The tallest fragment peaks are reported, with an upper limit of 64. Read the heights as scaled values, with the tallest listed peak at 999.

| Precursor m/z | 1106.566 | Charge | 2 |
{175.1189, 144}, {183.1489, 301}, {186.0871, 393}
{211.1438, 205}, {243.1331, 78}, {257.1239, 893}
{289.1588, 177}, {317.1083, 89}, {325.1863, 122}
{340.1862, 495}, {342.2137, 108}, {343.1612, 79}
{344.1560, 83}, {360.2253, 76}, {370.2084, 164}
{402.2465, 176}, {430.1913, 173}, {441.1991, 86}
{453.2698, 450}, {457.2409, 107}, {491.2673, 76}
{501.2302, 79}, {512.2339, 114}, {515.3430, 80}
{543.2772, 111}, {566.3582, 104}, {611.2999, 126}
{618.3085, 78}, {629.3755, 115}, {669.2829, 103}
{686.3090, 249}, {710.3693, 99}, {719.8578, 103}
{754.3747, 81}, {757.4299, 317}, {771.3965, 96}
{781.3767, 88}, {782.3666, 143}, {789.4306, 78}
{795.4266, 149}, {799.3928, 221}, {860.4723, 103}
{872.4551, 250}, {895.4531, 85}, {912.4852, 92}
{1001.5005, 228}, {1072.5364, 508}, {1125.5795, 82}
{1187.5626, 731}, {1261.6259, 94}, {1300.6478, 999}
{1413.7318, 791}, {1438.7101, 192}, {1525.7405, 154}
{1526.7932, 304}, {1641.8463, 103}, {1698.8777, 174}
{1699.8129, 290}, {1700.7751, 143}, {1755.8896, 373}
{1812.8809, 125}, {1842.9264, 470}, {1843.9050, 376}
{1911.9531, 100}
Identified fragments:
m/z 1300.6478: y11
m/z 257.1239: b3
m/z 1413.7318: y12
m/z 1187.5626: y10
m/z 1072.5364: y9
m/z 1842.9264: y17
m/z 186.0871: b2
m/z 1755.8896: y16
m/z 757.4299: y6
m/z 872.4551: y7
m/z 686.3090: b8
m/z 1001.5005: y8
m/z 799.3928: b9
m/z 289.1588: y2
m/z 402.2465: y3
m/z 1698.8777: y15
m/z 370.2084: b4
m/z 175.1189: y1
m/z 782.3666: b9-NH3
m/z 629.3755: y5
m/z 342.2137: a4
m/z 457.2409: b5
m/z 669.2829: b8-NH3
m/z 1641.8463: y14
m/z 771.3965: a9
m/z 912.4852: b10
m/z 317.1083: SGGD internal
m/z 781.3767: b9-H2O
m/z 895.4531: b10-NH3
m/z 343.1612: GGDI internal
Proposed sequence: ANALSGGDIILDAEDQNLLNR, probability 99%
Chemical formula: C92H154N28O35; Share of listed intensity explained: 61%; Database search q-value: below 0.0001; Protein: Uncharacterized protein (Esi_0071_0036, D7G625); Protein's organism: Ectocarpus siliculosus; Stretches of unproven order: A1-N2, N17-L18

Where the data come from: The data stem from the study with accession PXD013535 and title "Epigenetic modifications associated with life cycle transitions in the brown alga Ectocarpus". Material from Ectocarpus siliculosus was analysed. Experimental condition: strain: Ec32; material: histones from isolated nuclei; extract: acid-extracted histones, SDS-PAGE gel band, protease digest. For digestion, trypsin was used. Instrument: Q Exactive HF-X (fragmentation by HCD).